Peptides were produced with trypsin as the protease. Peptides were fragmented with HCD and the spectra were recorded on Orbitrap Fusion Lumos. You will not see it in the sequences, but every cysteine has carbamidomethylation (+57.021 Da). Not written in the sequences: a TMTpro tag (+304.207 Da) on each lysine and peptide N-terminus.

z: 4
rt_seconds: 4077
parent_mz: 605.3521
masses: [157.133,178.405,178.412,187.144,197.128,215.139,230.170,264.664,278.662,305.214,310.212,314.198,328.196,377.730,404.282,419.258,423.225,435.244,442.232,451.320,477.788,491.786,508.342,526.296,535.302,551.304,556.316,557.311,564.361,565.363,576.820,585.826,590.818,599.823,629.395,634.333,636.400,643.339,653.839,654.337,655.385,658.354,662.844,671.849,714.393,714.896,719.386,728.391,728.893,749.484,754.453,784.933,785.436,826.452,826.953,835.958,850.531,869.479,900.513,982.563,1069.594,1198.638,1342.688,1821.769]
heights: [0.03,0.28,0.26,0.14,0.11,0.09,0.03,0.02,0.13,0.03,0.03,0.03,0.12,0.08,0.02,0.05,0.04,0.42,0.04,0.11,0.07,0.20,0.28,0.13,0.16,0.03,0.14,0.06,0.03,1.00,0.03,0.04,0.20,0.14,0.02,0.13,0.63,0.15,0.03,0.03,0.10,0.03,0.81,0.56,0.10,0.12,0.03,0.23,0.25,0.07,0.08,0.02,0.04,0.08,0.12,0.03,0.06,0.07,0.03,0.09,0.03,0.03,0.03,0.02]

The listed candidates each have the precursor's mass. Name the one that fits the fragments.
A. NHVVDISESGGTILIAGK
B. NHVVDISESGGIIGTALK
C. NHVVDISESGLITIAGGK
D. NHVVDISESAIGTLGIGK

NHVVDISESGLITIAGGK (C).

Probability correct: 99%
Ions assigned:
187.144 int(IT-CO)
197.128 int(IT-H2O)
215.139 int(IT)
278.662 b2 2+
305.214 whole tag
328.196 b3 2+
377.730 b4 2+
419.258 b1
435.244 b5 2+
451.320 y1
491.786 b6 2+
508.342 y2
526.296 b7-H2O 2+
535.302 b7 2+
556.316 b2
565.363 y3
590.818 b8-H2O 2+
599.823 b8 2+
634.333 b9-H2O 2+
636.400 y4
643.339 b9 2+
655.385 b3
662.844 b10-H2O 2+
671.849 b10 2+
719.386 b11-H2O 2+
728.391 b11 2+
728.893 b11 2+ M+1
749.484 y5
754.453 b4
784.933 b12 2+
785.436 b12 2+ M+1
826.452 b13-H2O 2+
826.953 b13-H2O 2+ M+1
850.531 y6
869.479 b5
982.563 b6
1069.594 b7
1198.638 b8
1342.688 b10